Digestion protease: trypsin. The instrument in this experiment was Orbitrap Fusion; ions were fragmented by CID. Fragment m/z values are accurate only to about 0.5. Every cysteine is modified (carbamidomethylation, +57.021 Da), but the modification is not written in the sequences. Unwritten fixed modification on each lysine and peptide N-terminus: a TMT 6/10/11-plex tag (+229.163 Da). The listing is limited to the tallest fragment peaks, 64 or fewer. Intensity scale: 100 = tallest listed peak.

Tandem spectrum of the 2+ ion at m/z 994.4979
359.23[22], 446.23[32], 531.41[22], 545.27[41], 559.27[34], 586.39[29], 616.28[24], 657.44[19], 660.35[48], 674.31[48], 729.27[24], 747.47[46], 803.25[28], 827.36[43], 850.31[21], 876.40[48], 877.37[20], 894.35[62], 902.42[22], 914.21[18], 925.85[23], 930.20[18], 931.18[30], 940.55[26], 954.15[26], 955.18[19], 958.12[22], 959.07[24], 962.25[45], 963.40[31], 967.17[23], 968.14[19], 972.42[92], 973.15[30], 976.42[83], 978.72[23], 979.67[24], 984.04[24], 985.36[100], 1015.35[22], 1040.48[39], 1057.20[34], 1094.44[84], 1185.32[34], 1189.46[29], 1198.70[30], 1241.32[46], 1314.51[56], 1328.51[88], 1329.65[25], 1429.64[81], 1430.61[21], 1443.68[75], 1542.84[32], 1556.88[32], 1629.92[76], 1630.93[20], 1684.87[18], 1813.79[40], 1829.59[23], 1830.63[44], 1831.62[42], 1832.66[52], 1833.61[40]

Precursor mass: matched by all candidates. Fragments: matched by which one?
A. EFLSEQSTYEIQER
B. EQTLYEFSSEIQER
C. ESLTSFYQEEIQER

C, that is, ESLTSFYQEEIQER.

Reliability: secure, 99%
Peak assignments: {"359.23": "b1", "446.23": "b2", "531.41": "a3", "545.27": "y4", "559.27": "b3", "660.35": "b4", "674.31": "y5", "729.27": "b5-H2O", "747.47": "b5", "803.25": "y6", "876.40": "b6-H2O", "877.37": "b6-H2O isotope", "894.35": "b6", "931.18": "y7", "985.36": "p-H2O++", "1094.44": "y8", "1185.32": "b8", "1241.32": "y9", "1314.51": "b9", "1328.51": "y10", "1329.65": "y10 isotope", "1429.64": "y11", "1430.61": "y11 isotope", "1443.68": "b10", "1542.84": "y12", "1556.88": "b11", "1629.92": "y13", "1630.93": "y13 isotope", "1684.87": "b12", "1813.79": "b13"}